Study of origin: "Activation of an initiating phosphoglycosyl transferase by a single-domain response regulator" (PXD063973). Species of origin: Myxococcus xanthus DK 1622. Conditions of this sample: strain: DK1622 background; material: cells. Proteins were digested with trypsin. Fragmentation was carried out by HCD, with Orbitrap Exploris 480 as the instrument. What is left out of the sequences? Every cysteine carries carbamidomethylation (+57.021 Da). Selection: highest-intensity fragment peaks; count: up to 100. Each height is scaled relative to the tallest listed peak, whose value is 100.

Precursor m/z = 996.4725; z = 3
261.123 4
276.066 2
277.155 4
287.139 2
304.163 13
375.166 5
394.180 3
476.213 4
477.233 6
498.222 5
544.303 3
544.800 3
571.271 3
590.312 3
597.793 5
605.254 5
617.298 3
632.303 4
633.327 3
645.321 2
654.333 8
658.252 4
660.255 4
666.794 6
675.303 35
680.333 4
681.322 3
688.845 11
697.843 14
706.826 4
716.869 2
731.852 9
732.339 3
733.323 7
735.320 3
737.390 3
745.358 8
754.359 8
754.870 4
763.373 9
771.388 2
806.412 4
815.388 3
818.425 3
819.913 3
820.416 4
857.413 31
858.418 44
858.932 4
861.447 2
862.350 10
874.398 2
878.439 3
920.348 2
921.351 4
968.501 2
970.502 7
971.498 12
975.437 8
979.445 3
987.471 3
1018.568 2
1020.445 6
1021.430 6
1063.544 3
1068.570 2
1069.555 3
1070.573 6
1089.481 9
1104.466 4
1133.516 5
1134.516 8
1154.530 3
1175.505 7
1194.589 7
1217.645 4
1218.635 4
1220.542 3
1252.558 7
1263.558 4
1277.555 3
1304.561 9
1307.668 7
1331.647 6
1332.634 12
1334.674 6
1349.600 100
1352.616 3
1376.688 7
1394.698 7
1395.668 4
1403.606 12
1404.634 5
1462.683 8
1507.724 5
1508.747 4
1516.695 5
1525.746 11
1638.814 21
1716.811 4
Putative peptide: SSDPALGIHSSAALSMLPYNLEQEGDER
Match confidence: 0.99
Formula: C126H199N35O47S; Mass error: -0.7 ppm; Intensity explained: 53%; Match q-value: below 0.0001; Taxon: Myxococcus xanthus; Measured neutral mass: 2986.396 Da; Residues whose order the peaks leave open: S1-L6, G7-H9, S10-A13, G25-D26, E27-R28
Peak labels:
* 304.163 = y2
* 476.213 = y4
* 605.254 = y5
* 733.323 = y6
* 862.350 = y7
* 975.437 = y8
* 1089.481 = y9
* 1252.558 = y10
* 1349.600 = y11
* 675.303 = y11^2+
* 1462.683 = y12
* 731.852 = y12^2+
* 571.271 = b6
* 878.439 = b9
* 1194.589 = b13
* 597.793 = b13^2+
* 1307.668 = b14
* 654.333 = b14^2+
* 1394.698 = b15
* 697.843 = b15^2+
* 1525.746 = b16
* 763.373 = b16^2+
* 1638.814 = b17
* 819.913 = b17^2+
* 1063.544 = b21^2+
* 287.139 = y2-NH3
* 666.794 = y11-NH3^2+
* 645.321 = b14-H2O^2+
* 1376.688 = b15-H2O
* 688.845 = b15-H2O^2+
* 1507.724 = b16-H2O
* 754.359 = b16-H2O^2+
* 261.123 = PY internal
* 375.166 = PYN internal
* 617.298 = PYNLE internal
* 745.358 = PYNLEQ internal
* 820.416 = b17^2+ 13C